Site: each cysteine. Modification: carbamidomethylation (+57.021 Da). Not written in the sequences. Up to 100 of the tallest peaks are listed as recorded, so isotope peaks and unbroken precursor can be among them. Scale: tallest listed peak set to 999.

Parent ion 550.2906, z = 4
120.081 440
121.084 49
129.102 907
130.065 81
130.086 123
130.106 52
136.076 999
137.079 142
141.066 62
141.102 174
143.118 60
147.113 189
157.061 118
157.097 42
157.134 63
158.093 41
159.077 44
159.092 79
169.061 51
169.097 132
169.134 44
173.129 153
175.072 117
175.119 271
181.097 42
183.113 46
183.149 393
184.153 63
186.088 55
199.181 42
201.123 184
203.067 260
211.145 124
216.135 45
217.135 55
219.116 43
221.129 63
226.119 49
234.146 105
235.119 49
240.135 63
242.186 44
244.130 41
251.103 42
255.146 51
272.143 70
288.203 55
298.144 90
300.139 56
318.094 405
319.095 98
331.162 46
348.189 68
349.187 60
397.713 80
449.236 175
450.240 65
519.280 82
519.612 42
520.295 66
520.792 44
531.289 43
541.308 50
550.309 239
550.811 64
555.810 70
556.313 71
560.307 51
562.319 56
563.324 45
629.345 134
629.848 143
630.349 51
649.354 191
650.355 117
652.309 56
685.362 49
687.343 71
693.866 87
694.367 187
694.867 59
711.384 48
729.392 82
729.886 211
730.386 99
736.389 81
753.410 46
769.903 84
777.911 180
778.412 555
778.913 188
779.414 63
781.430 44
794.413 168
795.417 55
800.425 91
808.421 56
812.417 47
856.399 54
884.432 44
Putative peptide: ANM[Oxidation]VTFPLKN[Deamidated]GTIPHEVQGK (prob. 40%); else ANM[Oxidation]VTFPLKNGTIPHEVQGK at M+1 (prob. 10%)
A deamidated peptide is hard to tell from a heavier isotope of the unmodified one.
Measured neutral mass: 2197.133 Da
Matched peaks for the leading candidate:
147.113 → y1
216.135 → y4^2
560.307 → y5
349.187 → y6^2
794.413 → y7
397.713 → y7^2
711.384 → y13^2
186.088 → b2
884.432 → b16^2
129.102 → y1-18
130.086 → y1-17
272.143 → y5-17^2
169.061 → b2-17
693.866 → b13-18^2
158.093 → a2
120.081 → imm. F
121.084 → imm. F isotope
130.106 → y1-18 isotope
795.417 → y7 isotope

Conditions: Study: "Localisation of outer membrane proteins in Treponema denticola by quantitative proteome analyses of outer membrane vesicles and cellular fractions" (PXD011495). The sample is from Treponema denticola ATCC 35405. Conditions of this sample: strain: ATCC 35405. The digest was prepared with trypsin. Instrument: Q Exactive (fragmentation by HCD).